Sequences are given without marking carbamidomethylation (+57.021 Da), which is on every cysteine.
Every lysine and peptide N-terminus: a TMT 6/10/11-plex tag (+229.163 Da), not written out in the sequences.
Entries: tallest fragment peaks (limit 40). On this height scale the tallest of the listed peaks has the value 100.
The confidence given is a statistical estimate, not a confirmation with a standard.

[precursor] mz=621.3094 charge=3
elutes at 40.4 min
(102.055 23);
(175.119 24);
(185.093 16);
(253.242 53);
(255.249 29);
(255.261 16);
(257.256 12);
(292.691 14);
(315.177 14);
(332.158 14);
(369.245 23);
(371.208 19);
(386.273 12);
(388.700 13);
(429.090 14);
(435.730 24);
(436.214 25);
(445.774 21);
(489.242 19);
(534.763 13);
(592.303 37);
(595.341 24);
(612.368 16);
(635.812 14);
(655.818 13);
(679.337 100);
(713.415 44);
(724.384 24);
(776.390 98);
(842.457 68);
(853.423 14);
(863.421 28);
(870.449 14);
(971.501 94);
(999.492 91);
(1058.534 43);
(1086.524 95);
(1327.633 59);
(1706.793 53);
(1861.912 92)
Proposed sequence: RPEEEESPSGVSSSR [high]
Mods: only the fixed ones | Chemical formula: C72[13C]4H125N22[15N]O31 | Theoretical neutral mass: 1860.9016 Da | Mass error: +2.5 ppm | Matched intensity: 77% | Backbone bonds with an ion: 11 of 14 | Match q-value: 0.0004 | Measured neutral mass: 1860.906 Da | Residues whose order the peaks leave open: P2-E3
Assigned peaks: 102.055 imm(E), 175.119 y1, 185.093 internal SP, 332.158 y3-NH3, 371.208 b4++, 386.273 b1, 388.700 y8++, 435.730 b5++, 436.214 y4, 534.763 b7-H2O++, 592.303 y6, 595.341 b3-NH3, 612.368 b3, 635.812 b9++, 679.337 y7, 724.384 b4-NH3, 776.390 y8, 842.457 a5, 853.423 b5-NH3, 863.421 y9, 870.449 b5, 971.501 a6, 999.492 b6, 1058.534 a7, 1086.524 b7, 1327.633 b10, 1861.912 prec

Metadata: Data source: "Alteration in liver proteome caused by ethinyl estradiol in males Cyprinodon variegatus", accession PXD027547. Species sampled: Cyprinodon variegatus. Conditions of this sample: run type: fraction series; material: liver; sex: male; TMT mix: 5 ethinyl estradiol 100 ng/L pools and 5 solvent control (DMSO) pools; time: 7 days exposure. Digestion enzyme: trypsin. Data acquired on LTQ Orbitrap Elite.